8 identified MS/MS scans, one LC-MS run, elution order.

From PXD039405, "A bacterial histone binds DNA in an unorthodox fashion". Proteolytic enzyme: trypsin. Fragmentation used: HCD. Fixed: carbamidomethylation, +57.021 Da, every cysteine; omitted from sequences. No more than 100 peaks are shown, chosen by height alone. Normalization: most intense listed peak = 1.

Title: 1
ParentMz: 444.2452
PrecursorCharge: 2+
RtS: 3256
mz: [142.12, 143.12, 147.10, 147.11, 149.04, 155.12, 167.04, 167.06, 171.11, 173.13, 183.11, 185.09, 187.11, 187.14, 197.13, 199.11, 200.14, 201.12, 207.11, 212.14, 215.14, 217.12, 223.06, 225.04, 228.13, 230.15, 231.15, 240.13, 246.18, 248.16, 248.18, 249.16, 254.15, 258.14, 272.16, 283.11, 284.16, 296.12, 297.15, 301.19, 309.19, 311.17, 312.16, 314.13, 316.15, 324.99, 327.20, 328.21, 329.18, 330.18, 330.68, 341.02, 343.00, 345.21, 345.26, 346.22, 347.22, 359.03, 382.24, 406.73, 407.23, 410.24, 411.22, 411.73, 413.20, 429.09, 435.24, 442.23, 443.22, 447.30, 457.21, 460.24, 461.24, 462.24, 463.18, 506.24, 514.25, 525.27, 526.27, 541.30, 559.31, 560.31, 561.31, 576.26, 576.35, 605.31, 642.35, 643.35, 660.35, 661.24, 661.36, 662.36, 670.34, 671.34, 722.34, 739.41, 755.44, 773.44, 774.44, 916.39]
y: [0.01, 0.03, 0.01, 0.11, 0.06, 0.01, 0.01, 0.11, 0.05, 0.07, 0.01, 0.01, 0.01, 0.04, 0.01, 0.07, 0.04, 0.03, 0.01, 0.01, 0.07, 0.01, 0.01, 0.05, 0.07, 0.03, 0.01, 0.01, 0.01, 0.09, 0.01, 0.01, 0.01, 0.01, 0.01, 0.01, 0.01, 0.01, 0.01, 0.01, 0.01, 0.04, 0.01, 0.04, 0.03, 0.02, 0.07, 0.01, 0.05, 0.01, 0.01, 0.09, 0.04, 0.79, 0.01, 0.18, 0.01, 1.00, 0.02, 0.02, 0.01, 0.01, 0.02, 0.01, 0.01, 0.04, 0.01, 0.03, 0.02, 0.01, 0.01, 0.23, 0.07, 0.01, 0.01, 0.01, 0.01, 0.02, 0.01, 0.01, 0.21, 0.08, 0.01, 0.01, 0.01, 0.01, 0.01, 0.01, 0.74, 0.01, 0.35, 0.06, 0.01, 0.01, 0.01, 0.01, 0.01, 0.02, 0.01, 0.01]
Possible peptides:
1) GGITVDPTK | 0.99
Mods: none; Bond coverage: 7 of 8
Annotated peaks: {"143.12": "int GI-CO", "147.11": "y1", "171.11": "int GI", "173.13": "int TV-CO", "183.11": "int TV-H2O", "187.14": "int IT-CO", "197.13": "int IT-H2O", "199.11": "int PT", "200.14": "a3", "201.12": "int TV", "215.14": "int IT", "228.13": "b3", "230.15": "y2-H2O", "231.15": "y2-H2O isotope", "248.16": "y2", "249.16": "y2 isotope", "254.15": "int GIT-H2O", "272.16": "int GIT", "296.12": "int DPT-H2O", "301.19": "a4", "311.17": "b4-H2O", "312.16": "int VDP", "314.13": "int DPT", "316.15": "int TVD", "327.20": "y3-H2O", "328.21": "y3-H2O isotope", "329.18": "b4", "330.18": "b4 isotope", "345.21": "y3", "346.22": "y3 isotope", "347.22": "y3 2nd isotope", "406.73": "y8-H2O²⁺", "407.23": "y8-H2O²⁺ isotope", "410.24": "b5-H2O", "413.20": "int TVDP", "435.24": "prec-H2O²⁺", "442.23": "y4-H2O", "460.24": "y4", "461.24": "y4 isotope", "462.24": "y4 2nd isotope", "525.27": "b6-H2O", "526.27": "b6-H2O isotope", "541.30": "y5-H2O", "559.31": "y5", "560.31": "y5 isotope", "561.31": "y5 2nd isotope", "642.35": "y6-H2O", "643.35": "y6-H2O isotope", "660.35": "y6", "661.36": "y6 isotope", "662.36": "y6 2nd isotope", "773.44": "y7", "774.44": "y7 isotope"}

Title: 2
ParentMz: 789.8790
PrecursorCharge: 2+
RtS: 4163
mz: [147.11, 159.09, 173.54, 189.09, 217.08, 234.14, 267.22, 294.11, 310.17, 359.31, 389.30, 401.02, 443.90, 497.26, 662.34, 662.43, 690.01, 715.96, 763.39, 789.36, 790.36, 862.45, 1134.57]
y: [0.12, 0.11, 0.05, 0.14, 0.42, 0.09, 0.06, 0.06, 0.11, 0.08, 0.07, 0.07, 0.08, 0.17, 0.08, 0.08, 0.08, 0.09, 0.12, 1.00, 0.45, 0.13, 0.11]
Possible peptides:
1) SELDNGTVTAEVESK | 0.99
Mods: none; Bond coverage: 7 of 14; Source protein: Major outer membrane protein (Bd0427, Q6MQN4)
Annotated peaks: {"147.11": "y1", "189.09": "a2", "217.08": "b2", "234.14": "y2", "662.34": "y6", "763.39": "y7", "862.45": "y8", "1134.57": "y11"}

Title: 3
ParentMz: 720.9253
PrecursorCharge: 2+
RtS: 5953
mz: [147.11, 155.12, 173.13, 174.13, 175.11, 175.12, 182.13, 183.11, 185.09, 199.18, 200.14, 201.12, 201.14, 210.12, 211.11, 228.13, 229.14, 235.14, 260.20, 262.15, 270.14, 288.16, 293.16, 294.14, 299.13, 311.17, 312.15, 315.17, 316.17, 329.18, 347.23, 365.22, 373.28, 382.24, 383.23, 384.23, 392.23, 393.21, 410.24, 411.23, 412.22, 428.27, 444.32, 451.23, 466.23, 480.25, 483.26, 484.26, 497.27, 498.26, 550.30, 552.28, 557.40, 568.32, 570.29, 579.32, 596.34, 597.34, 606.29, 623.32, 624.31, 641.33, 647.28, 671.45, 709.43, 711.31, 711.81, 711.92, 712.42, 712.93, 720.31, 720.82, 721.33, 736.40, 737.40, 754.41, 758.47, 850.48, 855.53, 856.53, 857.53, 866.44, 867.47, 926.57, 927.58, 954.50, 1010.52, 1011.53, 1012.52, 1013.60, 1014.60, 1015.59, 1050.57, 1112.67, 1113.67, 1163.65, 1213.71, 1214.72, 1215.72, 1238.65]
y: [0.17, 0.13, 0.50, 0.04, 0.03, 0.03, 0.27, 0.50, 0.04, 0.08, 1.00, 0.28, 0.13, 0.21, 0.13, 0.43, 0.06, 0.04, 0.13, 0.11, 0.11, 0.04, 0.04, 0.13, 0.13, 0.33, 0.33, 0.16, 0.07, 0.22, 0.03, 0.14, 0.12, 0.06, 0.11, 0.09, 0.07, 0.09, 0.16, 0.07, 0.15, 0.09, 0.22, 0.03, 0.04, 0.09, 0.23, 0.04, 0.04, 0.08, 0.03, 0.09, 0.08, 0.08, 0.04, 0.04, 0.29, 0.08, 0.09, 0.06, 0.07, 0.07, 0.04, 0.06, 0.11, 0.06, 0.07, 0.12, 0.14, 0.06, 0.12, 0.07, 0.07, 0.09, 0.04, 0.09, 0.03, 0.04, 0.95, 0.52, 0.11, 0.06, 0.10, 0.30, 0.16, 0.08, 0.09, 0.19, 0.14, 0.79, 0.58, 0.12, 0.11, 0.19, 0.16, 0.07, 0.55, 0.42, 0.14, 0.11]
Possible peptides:
1) QVTVSAPSNIALIK | 0.99
Mods: none; Bond coverage: 12 of 13; Source protein: diphosphomevalonate decarboxylase (B9G79_10745, A0A1Z3N960)
Annotated peaks: {"147.11": "y1", "173.13": "int VT-CO", "174.13": "int VT-CO isotope", "183.11": "int VT-H2O", "185.09": "int PS", "200.14": "a2", "201.12": "int VT", "201.14": "a2 isotope", "210.12": "b2-H2O", "211.11": "b2-NH3", "228.13": "b2", "229.14": "b2 isotope", "260.20": "y2", "270.14": "int TVS-H2O", "288.16": "int TVS", "299.13": "int PSN", "311.17": "b3-H2O", "312.15": "b3-NH3", "315.17": "int SNI", "316.17": "int SNI isotope", "329.18": "b3", "373.28": "y3", "410.24": "b4-H2O", "411.23": "b4-NH3", "412.22": "int PSNI", "428.27": "y8²⁺", "444.32": "y4", "483.26": "int PSNIA", "484.26": "int PSNIA isotope", "497.27": "b5-H2O", "498.26": "b5-NH3", "557.40": "y5", "596.34": "int PSNIAL", "597.34": "int PSNIAL isotope", "671.45": "y6", "711.92": "prec-H2O²⁺", "712.42": "prec-NH3²⁺", "758.47": "y7", "855.53": "y8", "856.53": "y8 isotope", "857.53": "y8 2nd isotope", "866.44": "b9-H2O", "926.57": "y9", "927.58": "y9 isotope", "1013.60": "y10", "1014.60": "y10 isotope", "1050.57": "b11-H2O", "1112.67": "y11", "1113.67": "y11 isotope", "1163.65": "b12-H2O", "1213.71": "y12", "1214.72": "y12 isotope", "1215.72": "y12 2nd isotope"}

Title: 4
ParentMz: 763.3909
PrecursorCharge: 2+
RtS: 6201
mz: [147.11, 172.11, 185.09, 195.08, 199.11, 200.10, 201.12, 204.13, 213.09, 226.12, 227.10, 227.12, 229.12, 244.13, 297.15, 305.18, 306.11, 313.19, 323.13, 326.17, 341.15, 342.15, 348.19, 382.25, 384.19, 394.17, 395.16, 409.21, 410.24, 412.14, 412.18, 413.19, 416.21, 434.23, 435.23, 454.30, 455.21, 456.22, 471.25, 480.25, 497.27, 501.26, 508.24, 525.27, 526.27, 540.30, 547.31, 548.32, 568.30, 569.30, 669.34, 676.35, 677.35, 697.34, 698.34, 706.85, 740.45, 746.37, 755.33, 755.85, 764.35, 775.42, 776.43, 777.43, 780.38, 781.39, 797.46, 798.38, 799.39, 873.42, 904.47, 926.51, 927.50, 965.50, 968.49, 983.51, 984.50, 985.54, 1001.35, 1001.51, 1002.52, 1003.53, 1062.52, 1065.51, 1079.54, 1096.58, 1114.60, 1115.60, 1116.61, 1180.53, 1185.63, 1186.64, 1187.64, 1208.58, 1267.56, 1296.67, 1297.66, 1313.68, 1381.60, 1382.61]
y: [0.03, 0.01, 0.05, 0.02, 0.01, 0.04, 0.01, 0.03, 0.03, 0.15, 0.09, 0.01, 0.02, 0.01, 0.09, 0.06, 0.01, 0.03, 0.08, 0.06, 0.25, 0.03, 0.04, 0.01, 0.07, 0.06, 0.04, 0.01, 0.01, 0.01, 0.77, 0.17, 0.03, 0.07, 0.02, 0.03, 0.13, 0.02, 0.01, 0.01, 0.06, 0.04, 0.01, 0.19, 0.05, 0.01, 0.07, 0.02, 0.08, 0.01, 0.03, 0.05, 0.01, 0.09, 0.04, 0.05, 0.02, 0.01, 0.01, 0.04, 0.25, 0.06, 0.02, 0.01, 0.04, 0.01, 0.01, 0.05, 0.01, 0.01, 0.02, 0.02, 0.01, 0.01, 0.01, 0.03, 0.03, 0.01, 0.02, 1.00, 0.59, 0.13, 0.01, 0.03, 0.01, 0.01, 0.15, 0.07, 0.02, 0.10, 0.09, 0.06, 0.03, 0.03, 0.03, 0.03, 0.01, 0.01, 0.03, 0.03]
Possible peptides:
1) DPQAIPEVELETGK | 0.99
Mods: none; Bond coverage: 12 of 13; Source protein: Carbamoyl phosphate synthase large subunit (carB, A0A1Z3NB39)
Annotated peaks: {"147.11": "y1", "172.11": "int QA-CO", "185.09": "a2", "195.08": "b2-H2O", "199.11": "int PE-CO", "200.10": "int QA", "201.12": "int EV-CO", "204.13": "y2", "213.09": "b2", "226.12": "int PQ", "227.10": "int PE", "227.12": "int PQ isotope", "229.12": "int EV", "297.15": "int PQA", "305.18": "y3", "313.19": "int QAI", "323.13": "b3-H2O", "326.17": "int PEV", "341.15": "b3", "342.15": "b3 isotope", "384.19": "a4", "394.17": "b4-H2O", "395.16": "b4-NH3", "410.24": "int PQAI", "412.18": "b4", "413.19": "b4 isotope", "416.21": "y4-H2O", "434.23": "y4", "435.23": "y4 isotope", "455.21": "int PEVE", "456.22": "int PEVE isotope", "471.25": "int EVEL", "497.27": "a5", "501.26": "y9²⁺", "508.24": "b5-NH3", "525.27": "b5", "526.27": "b5 isotope", "547.31": "y5", "568.30": "int PEVEL", "569.30": "int PEVEL isotope", "676.35": "y6", "677.35": "y6 isotope", "697.34": "int PEVELE", "698.34": "int PEVELE isotope", "775.42": "y7", "776.43": "y7 isotope", "777.43": "y7 2nd isotope", "904.47": "y8", "983.51": "y9-H2O", "984.50": "y9-H2O isotope", "1001.51": "y9", "1002.52": "y9 isotope", "1003.53": "y9 2nd isotope", "1096.58": "y10-H2O", "1114.60": "y10", "1115.60": "y10 isotope", "1116.61": "y10 2nd isotope", "1185.63": "y11", "1186.64": "y11 isotope", "1187.64": "y11 2nd isotope", "1296.67": "y12-NH3", "1297.66": "y12-NH3 isotope", "1313.68": "y12"}

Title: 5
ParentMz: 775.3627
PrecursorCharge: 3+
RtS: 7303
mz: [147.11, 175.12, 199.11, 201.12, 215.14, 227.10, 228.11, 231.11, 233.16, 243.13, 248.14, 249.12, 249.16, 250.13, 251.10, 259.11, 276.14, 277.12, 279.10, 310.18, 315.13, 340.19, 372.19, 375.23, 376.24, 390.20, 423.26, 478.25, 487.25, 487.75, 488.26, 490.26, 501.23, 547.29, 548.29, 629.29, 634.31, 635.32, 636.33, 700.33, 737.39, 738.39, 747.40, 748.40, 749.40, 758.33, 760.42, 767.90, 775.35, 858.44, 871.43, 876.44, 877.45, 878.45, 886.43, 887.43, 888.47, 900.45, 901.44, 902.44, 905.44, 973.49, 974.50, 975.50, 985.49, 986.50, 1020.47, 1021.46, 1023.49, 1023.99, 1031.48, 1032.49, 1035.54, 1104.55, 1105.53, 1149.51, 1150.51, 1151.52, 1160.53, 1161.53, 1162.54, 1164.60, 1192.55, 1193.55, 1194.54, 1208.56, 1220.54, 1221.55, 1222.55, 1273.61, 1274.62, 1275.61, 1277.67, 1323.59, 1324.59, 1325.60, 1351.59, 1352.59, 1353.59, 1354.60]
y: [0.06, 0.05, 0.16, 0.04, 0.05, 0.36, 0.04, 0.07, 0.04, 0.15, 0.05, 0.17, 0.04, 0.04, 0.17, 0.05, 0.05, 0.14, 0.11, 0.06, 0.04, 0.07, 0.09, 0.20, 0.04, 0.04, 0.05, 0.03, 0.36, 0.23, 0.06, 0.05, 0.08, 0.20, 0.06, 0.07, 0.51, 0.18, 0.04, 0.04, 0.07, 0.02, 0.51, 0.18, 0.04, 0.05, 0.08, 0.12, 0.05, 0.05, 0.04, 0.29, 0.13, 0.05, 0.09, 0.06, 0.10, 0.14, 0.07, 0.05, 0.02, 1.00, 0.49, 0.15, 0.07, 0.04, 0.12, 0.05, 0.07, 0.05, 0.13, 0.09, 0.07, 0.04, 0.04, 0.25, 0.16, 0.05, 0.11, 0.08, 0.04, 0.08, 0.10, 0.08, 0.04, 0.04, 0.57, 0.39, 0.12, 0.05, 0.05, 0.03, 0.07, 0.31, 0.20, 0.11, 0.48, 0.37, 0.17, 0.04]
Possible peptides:
1) DYLELRDDEAMPEISGDISR | 0.99
Mods: none; Bond coverage: 13 of 19; Source protein: Transporter (B9G79_10050, A0A1Z3N8T7)
Annotated peaks: {"175.12": "y1", "199.11": "int PE-CO", "201.12": "int IS", "215.14": "int LE-CO", "227.10": "int PE", "228.11": "int PE isotope", "243.13": "int LE", "251.10": "a2", "279.10": "b2", "340.19": "int PEI", "375.23": "y3", "376.24": "y3 isotope", "478.25": "y9-H2O²⁺", "487.25": "y9²⁺", "487.75": "y9²⁺ isotope", "488.26": "y9²⁺ 2nd isotope", "490.26": "y4", "547.29": "y5", "548.29": "y5 isotope", "634.31": "b5", "635.32": "b5 isotope", "636.33": "b5 2nd isotope", "747.40": "y7", "748.40": "y7 isotope", "749.40": "y7 2nd isotope", "858.44": "y8-H2O", "876.44": "y8", "877.45": "a7", "878.45": "a7 isotope", "905.44": "b7", "973.49": "y9", "974.50": "y9 isotope", "975.50": "y9 2nd isotope", "1020.47": "b8", "1021.46": "b8 isotope", "1023.49": "y18²⁺", "1023.99": "y18²⁺ isotope", "1104.55": "y10", "1149.51": "b9", "1150.51": "b9 isotope", "1151.52": "b9 2nd isotope", "1162.54": "prec²⁺", "1192.55": "a10", "1193.55": "a10 isotope", "1194.54": "a10 2nd isotope", "1220.54": "b10", "1221.55": "b10 isotope", "1222.55": "b10 2nd isotope", "1323.59": "a11", "1324.59": "a11 isotope", "1325.60": "a11 2nd isotope", "1351.59": "b11", "1352.59": "b11 isotope", "1353.59": "b11 2nd isotope", "1354.60": "b11 3rd isotope"}

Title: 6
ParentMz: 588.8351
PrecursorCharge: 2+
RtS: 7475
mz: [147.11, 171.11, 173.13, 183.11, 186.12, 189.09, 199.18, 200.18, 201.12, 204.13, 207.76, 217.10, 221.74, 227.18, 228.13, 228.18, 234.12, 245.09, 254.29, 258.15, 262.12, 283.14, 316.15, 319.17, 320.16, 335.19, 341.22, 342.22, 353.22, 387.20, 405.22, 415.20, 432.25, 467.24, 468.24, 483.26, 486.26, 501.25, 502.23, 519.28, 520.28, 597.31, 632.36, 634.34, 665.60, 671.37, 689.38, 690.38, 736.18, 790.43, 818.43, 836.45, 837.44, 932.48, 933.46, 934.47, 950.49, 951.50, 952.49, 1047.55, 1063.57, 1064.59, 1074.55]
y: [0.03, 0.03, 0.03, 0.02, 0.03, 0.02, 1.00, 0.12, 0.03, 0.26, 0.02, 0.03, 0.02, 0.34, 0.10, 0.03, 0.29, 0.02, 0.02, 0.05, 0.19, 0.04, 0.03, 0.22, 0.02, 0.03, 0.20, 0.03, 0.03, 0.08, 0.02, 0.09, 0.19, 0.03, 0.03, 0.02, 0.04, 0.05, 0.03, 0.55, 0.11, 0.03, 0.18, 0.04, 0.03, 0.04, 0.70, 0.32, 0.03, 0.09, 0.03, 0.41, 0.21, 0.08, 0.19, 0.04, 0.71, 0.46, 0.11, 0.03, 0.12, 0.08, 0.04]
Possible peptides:
1) LLNFGLSLDGK | 0.99
Mods: none; Bond coverage: 9 of 10; Source protein: Pseudouridylate synthase (B9G79_09250, A0A1Z3N8H0)
Annotated peaks: {"147.11": "y1", "171.11": "int GL", "173.13": "int LS-CO", "183.11": "int LS-H2O", "186.12": "y2-H2O", "199.18": "a2", "200.18": "a2 isotope", "201.12": "int LS", "204.13": "y2", "227.18": "b2", "228.13": "int LN", "228.18": "b2 isotope", "234.12": "int NF-CO", "258.15": "int GLS", "262.12": "int NF", "341.22": "b3", "342.22": "b3 isotope", "432.25": "y4", "467.24": "y9-NH3²⁺", "519.28": "y5", "520.28": "y5 isotope", "632.36": "y6", "671.37": "y7-H2O", "689.38": "y7", "690.38": "y7 isotope", "818.43": "y8-H2O", "836.45": "y8", "932.48": "y9-H2O", "933.46": "y9-NH3", "934.47": "y9-NH3 isotope", "950.49": "y9", "951.50": "y9 isotope", "1063.57": "y10", "1064.59": "y10 isotope"}

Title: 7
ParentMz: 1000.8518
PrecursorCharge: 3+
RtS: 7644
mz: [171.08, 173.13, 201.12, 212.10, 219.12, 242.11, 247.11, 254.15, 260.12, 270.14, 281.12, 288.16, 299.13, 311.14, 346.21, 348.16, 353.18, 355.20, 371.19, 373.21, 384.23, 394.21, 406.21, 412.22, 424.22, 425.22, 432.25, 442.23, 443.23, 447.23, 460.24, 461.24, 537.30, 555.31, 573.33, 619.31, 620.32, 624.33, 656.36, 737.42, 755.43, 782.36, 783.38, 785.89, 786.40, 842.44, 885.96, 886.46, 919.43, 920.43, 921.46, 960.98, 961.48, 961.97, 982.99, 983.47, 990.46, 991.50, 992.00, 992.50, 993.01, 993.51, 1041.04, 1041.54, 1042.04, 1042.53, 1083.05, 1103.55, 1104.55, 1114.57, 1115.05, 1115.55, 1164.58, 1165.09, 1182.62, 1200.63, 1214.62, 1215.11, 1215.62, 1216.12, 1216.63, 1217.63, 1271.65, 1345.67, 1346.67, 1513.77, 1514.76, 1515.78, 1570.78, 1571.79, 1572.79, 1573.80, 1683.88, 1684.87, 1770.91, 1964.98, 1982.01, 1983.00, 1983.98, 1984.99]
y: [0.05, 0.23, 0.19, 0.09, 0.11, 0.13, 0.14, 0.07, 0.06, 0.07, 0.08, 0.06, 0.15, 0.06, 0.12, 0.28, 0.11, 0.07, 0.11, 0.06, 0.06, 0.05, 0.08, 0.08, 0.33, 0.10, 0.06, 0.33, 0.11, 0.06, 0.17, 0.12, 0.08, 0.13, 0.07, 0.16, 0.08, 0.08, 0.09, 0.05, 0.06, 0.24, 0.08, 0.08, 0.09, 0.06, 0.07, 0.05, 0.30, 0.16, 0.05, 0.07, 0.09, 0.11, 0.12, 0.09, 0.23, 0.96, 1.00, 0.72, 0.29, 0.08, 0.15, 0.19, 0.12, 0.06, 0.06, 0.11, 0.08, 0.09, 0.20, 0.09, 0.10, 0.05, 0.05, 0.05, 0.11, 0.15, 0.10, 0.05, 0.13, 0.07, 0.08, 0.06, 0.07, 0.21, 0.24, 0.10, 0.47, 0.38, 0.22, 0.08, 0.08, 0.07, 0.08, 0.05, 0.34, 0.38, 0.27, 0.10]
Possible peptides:
1) SLSTAITVM(ox)VPNSLGPAELLAHYGTDAQK | 0.99
Mods: oxidation on M9; Bond coverage: 19 of 28; Source protein: Acyl-coenzyme A dehydrogenase (B9G79_08260, A0A1Z3N7Y6)
Annotated peaks: {"173.13": "a2", "201.12": "b2", "212.10": "int PN", "219.12": "int VM(ox)-CO", "242.11": "int STA-H2O", "247.11": "int VM(ox)", "260.12": "int STA", "270.14": "b3-H2O", "281.12": "int PNS-H2O", "288.16": "b3", "299.13": "int PNS", "346.21": "y3", "348.16": "int TVM(ox)", "355.20": "int SLGP", "371.19": "b4-H2O", "373.21": "int LSTA", "432.25": "a5", "442.23": "b5-H2O", "443.23": "int VM(ox)VP", "447.23": "int TVM(ox)V", "460.24": "b5", "461.24": "int ITVM(ox)", "555.31": "b6-H2O", "573.33": "b6", "619.31": "y6", "656.36": "b7-H2O", "755.43": "b8-H2O", "782.36": "y7", "785.89": "y15²⁺", "786.40": "y15²⁺ isotope", "842.44": "y16²⁺", "885.96": "y17²⁺", "886.46": "y17²⁺ isotope", "919.43": "y8", "920.43": "y8 isotope", "982.99": "y19-NH3²⁺", "990.46": "y9", "991.50": "y19²⁺", "992.00": "y19²⁺ isotope", "992.50": "y19²⁺ 2nd isotope", "993.01": "y19²⁺ 3rd isotope", "1041.04": "y20²⁺", "1041.54": "y20²⁺ isotope", "1042.04": "y20²⁺ 2nd isotope", "1103.55": "y10", "1104.55": "y10 isotope", "1114.57": "y21²⁺", "1182.62": "b23-H2O²⁺", "1214.62": "y23²⁺", "1216.63": "y11", "1217.63": "y11 isotope", "1345.67": "y12", "1346.67": "y12 isotope", "1513.77": "y14", "1514.76": "y14 isotope", "1515.78": "y14 2nd isotope", "1570.78": "y15", "1571.79": "y15 isotope", "1572.79": "y15 2nd isotope", "1573.80": "y15 3rd isotope", "1683.88": "y16", "1684.87": "y16 isotope", "1770.91": "y17", "1964.98": "y19-NH3", "1982.01": "y19", "1983.00": "y19 isotope"}

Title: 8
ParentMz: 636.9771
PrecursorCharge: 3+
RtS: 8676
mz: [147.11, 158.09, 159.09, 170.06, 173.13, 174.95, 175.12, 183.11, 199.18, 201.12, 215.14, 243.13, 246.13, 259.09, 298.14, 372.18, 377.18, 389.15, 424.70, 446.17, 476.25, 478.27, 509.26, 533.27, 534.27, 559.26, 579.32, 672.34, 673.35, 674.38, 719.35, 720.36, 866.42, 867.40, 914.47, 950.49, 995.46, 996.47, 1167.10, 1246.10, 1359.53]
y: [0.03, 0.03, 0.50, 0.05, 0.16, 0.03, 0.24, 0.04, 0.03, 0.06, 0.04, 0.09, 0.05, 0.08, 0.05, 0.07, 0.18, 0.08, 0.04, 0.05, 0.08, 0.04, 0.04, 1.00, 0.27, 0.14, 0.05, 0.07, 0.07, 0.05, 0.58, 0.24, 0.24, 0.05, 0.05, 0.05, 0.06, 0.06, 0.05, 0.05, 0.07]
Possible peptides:
1) LDCLGILEEFWGVSDR | 0.99
Mods: only the fixed ones; Bond coverage: 10 of 15; Source protein: DUF1266 domain-containing protein (Bd3309, Q6MI61)
Annotated peaks: {"158.09": "y1-NH3", "159.09": "imm W", "175.12": "y1", "201.12": "a2", "215.14": "int LE-CO", "243.13": "int LE", "259.09": "int EE", "372.18": "int LEE", "377.18": "y3", "389.15": "b3", "424.70": "y7-H2O²⁺", "446.17": "int DCLG", "476.25": "y4", "533.27": "y5", "534.27": "y5 isotope", "559.26": "b5", "672.34": "b6", "719.35": "y6", "720.36": "y6 isotope", "866.42": "y7", "914.47": "b8", "995.46": "y8", "996.47": "y8 isotope"}